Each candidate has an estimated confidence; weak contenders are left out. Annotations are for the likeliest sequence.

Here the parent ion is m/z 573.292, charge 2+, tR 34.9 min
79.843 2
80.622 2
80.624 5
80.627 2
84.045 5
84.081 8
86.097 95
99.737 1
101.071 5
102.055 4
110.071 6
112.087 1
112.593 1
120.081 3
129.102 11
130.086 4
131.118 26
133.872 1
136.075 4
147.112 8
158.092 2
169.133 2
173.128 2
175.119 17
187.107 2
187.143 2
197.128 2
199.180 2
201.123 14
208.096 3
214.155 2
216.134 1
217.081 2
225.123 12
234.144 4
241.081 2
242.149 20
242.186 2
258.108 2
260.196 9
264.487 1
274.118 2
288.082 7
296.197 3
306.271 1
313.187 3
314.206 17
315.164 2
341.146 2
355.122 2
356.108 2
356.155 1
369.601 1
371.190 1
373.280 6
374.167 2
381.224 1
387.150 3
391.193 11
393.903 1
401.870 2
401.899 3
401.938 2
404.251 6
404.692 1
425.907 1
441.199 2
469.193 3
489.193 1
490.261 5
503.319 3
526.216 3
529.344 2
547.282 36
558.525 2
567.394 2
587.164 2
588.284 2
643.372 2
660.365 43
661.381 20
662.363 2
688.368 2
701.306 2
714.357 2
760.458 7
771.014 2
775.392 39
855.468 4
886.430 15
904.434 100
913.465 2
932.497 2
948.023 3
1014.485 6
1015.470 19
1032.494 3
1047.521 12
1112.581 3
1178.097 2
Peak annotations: 84.045 [Imm-E-H2O], 86.097 [Imm-L/I], 101.071 [Imm-Q], 102.055 [Imm-E], 112.087 [Imm-R-NH3], 158.092 [y1-NH3], 175.119 [y1], 187.107 [internal VS], 214.155 [a2], 217.081 [internal SE], 225.123 [b2-NH3], 242.149 [b2], 258.108 [internal QE], 371.190 [b3], 374.167 [y3-NH3], 391.193 [y3], 469.193 [b4-NH3], 490.261 [y4], 547.282 [y5], 660.365 [y6], 775.392 [y7], 886.430 [y8-H2O], 904.434 [y8], 1014.485 [y9-H2O], 1015.470 [y9-NH3], 1032.494 [y9]
Peptide: LQEDLGVSER [99%]
Calculated monoisotopic mass: 1144.5724 Da
Share of listed intensity explained: 61%
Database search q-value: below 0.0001
Residues the ladder does not order: S8-E9

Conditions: The sample was sourced from Schistosoma mansoni. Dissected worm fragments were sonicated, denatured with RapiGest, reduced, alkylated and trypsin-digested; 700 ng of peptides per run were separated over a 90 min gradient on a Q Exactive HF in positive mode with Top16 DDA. The sample: material: esophageal fragment of adult worm; time: adult, 45 days after mouse infection. The peptides result from digestion with trypsin. The mass spectrometer was Q Exactive HF.